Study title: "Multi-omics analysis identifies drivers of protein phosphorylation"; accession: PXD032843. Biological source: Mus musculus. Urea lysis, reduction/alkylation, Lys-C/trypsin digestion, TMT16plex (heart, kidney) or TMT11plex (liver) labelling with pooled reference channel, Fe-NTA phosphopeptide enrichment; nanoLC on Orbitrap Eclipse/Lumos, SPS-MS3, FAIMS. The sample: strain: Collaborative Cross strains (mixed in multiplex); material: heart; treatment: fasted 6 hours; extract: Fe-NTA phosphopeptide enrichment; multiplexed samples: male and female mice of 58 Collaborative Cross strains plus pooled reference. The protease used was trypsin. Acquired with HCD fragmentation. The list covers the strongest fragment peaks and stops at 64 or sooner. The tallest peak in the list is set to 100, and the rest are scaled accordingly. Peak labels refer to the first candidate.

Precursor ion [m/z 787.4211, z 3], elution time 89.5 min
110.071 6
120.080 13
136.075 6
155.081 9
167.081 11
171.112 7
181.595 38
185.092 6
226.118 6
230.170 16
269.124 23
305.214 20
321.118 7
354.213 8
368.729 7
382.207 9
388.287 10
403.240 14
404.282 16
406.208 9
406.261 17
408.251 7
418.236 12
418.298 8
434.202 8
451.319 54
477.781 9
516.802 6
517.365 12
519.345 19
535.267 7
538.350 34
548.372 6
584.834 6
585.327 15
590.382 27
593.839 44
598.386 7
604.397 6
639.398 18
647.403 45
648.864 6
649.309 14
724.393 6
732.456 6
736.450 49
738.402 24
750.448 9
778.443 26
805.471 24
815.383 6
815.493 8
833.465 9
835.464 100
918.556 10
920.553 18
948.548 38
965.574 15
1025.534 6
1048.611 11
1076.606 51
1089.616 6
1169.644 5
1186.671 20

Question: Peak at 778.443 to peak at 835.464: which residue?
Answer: The distance between the peaks is 57.021, which fits the residue mass of glycine (G), 57.021.

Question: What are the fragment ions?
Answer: 451.32 [y1]; 538.35 [y2]; 639.40 [y3]; 736.45 [y4]; 368.73 [y4²⁺]; 406.26 [b1]; 519.35 [b2]; 590.38 [b3]; 647.40 [b4]; 778.44 [b5]; 835.46 [b6]; 948.55 [b7]; 1076.61 [b8]; 805.47 [y5-H3PO4]; 403.24 [y5-H3PO4²⁺]; 918.56 [y6-H3PO4]; 516.80 [y7-H3PO4²⁺]; 1089.62 [y8-H3PO4]; 1186.67 [y9-H3PO4]; 593.84 [y9-H3PO4²⁺]; 750.45 [a5]; 920.55 [a7]; 1048.61 [a8]; 155.08 [PG internal]; 171.11 [GL internal]; 226.12 [QP internal]; 269.12 [PGN internal]; 382.21 [PGNI internal]; 305.21 [tag ion]

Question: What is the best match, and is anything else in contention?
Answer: {"(+304.21)-TLAGMGLQPGNIS(+79.97)PTSK(+304.21)": "firm"}

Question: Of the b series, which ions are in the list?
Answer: b1, b2, b3, b4, b5, b6, b7 and b8.